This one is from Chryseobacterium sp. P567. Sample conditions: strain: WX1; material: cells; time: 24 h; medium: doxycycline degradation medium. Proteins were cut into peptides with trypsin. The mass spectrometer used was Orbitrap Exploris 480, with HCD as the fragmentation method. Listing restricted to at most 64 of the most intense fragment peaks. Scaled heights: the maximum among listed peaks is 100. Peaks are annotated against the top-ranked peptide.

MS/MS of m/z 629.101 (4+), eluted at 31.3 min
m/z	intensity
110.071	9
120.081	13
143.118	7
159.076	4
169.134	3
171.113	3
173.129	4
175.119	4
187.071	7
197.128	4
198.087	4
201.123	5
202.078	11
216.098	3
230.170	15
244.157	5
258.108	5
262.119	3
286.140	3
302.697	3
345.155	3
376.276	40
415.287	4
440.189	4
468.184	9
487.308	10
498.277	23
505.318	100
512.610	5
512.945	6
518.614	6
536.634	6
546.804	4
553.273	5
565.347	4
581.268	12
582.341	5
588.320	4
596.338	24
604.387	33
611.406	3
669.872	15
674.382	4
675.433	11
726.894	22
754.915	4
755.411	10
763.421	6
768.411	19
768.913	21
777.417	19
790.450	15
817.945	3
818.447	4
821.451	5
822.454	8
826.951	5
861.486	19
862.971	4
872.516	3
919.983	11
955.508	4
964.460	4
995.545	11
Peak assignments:
110.071: imm(H)
120.081: imm(F)
143.118: int LG-CO
159.076: int AD-CO
169.134: int PV-CO
171.113: int LG
173.129: int TV-CO
187.071: int AD
197.128: int PV
198.087: int NT-H2O
201.123: int TV
216.098: int NT
230.170: tag ion
244.157: y2-H2O++
258.108: int ADA
262.119: int FN
286.140: int VAD
302.697: y3++
376.276: y1
415.287: int GK[+229.1629]
440.189: a5
468.184: b5
487.308: y2-H2O
498.277: b8++
505.318: y2
518.614: b13+++
546.804: b9++
553.273: a6
581.268: b6
596.338: b10++
604.387: y3
611.406: int GK[+229.1629]PV
669.872: b11++
726.894: b12++
768.411: b13-H2O++
768.913: b13-H2O++ isotope
777.417: b13++
790.450: y5
817.945: b14-H2O++
818.447: b14-H2O++ isotope
826.951: b14++
861.486: y6
919.983: b16++
955.508: b17++
995.545: b8
Peptide call: GGSEHLGK[+229.1629]PVFNTVADAVEK[+229.1629] (confident)
Modifications: a TMT 6/10/11-plex tag on K8 and a TMT 6/10/11-plex tag on K20 | Monoisotopic mass: 2512.3691 Da | Explained intensity: 84% | Measured neutral mass: 2512.375 Da